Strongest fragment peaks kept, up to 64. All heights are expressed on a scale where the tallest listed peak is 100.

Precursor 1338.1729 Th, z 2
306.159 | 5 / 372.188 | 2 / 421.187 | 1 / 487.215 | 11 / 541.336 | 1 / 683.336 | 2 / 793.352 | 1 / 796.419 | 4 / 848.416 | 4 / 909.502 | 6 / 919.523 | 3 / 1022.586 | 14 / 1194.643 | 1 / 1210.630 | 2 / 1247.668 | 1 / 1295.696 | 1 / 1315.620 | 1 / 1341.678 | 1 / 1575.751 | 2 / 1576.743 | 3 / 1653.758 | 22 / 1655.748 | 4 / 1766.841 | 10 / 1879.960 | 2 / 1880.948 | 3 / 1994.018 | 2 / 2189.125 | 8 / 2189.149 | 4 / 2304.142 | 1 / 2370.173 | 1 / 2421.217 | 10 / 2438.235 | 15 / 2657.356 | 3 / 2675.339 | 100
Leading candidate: KGADDPVLLLPELC[Carbamidomethyl]FLTGLSDDMR
Assignment confidence: 0.90
Other candidates: none
Modifications: carbamidomethylation on C14
Chemical formula: C117H191N29O38S2
Precursor mass error: -1.3 ppm
Intensity explained: 75%
Cleavages seen: 9 of 23
Measured neutral mass: 2674.331 Da
Residues the ladder does not order: K1-D4, P6-V7, P11-T17, G18-D21, M23-R24
What each peak is:
306.159 | 5 <y2> / 372.188 | 2 <b4> / 421.187 | 1 <y3> / 487.215 | 11 <b5> / 541.336 | 1 <?> / 683.336 | 2 <b7> / 793.352 | 1 <y7> / 796.419 | 4 <b8> / 848.416 | 4 <?> / 909.502 | 6 <b9> / 919.523 | 3 <?> / 1022.586 | 14 <b10> / 1194.643 | 1 <?> / 1210.630 | 2 <?> / 1247.668 | 1 <?> / 1295.696 | 1 <?> / 1315.620 | 1 <?> / 1341.678 | 1 <?> / 1575.751 | 2 <?> / 1576.743 | 3 <?> / 1653.758 | 22 <y14> / 1655.748 | 4 <?> / 1766.841 | 10 <y15> / 1879.960 | 2 <?> / 1880.948 | 3 <?> / 1994.018 | 2 <?> / 2189.125 | 8 <y19> / 2189.149 | 4 <?> / 2304.142 | 1 <y20> / 2370.173 | 1 <b22> / 2421.217 | 10 <?> / 2438.235 | 15 <?> / 2657.356 | 3 <?> / 2675.339 | 100 <precursor>

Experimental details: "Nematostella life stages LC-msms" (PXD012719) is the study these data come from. The sample was sourced from Nematostella vectensis. The study compares proteomes, especially toxin abundances, across life stages of the sea anemone Nematostella vectensis. Unfertilized eggs (4 replicates) were re-run separately from other stages to avoid carry-over of abundant adult toxins, and one adult female sample was re-run for comparability with the earlier dataset. The protease used was trypsin. The mass spectrometer used for acquisition was Q Exactive. Fragments with a clear isotope pattern were recalculated as singly charged ions.